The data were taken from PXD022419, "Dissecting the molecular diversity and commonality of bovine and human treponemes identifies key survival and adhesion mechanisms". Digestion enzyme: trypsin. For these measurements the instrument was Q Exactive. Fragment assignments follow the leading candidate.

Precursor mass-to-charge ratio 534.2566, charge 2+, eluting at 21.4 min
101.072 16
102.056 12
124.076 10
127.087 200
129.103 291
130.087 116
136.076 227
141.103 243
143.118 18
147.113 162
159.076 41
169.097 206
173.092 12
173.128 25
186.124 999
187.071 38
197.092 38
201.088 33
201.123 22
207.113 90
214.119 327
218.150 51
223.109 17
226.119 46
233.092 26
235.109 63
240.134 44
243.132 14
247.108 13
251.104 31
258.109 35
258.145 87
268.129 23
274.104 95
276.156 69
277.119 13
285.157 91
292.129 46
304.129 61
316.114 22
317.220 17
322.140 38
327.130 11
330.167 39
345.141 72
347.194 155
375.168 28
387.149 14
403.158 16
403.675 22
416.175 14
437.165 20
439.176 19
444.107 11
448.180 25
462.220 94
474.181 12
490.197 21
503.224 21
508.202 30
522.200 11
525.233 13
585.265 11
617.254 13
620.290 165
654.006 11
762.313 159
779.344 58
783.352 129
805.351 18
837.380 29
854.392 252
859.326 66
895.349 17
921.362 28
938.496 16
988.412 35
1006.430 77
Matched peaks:
| m/z | ion |
|---|---|
| 147.113 | y1 |
| 276.156 | y2 |
| 347.194 | y3 |
| 462.220 | y4 |
| 620.290 | y6 |
| 783.352 | y7 |
| 854.392 | y8 |
| 214.119 | b2 |
| 285.157 | b3 |
| 129.103 | y1-H2O |
| 130.087 | y1-NH3 |
| 258.145 | y2-H2O |
| 330.167 | y3-NH3 |
| 197.092 | b2-NH3 |
| 268.129 | b3-NH3 |
| 186.124 | a2 |
| 159.076 | internal SA |
| 173.092 | internal AE-CO |
| 187.071 | internal AD |
| 201.088 | internal AE |
| 207.113 | internal AY-CO |
| 223.109 | internal YS-CO |
| 233.092 | internal YS-H2O |
| 235.109 | internal AY |
| 251.104 | internal YS |
| 258.109 | internal ADA |
| 274.104 | internal SAD |
| 304.129 | internal AYS-H2O |
| 316.114 | internal DAE |
| 322.140 | internal AYS |
| 345.141 | internal SADA |
| 387.149 | internal ADAE |
| 437.165 | internal YSAD |
| 102.056 | immonium E |
| 136.076 | immonium Y |
Likeliest peptide: NVAYSADAEK
ID confidence: 0.99
Runners-up: none close
Modified residues: none
Elemental formula: C45H70N12O18
Monoisotopic mass: 1066.4931 Da
Error: +5.2 ppm
Share of listed intensity explained: 69%
Bonds covered: 7 of 9
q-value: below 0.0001
Observed mass: 1066.499 Da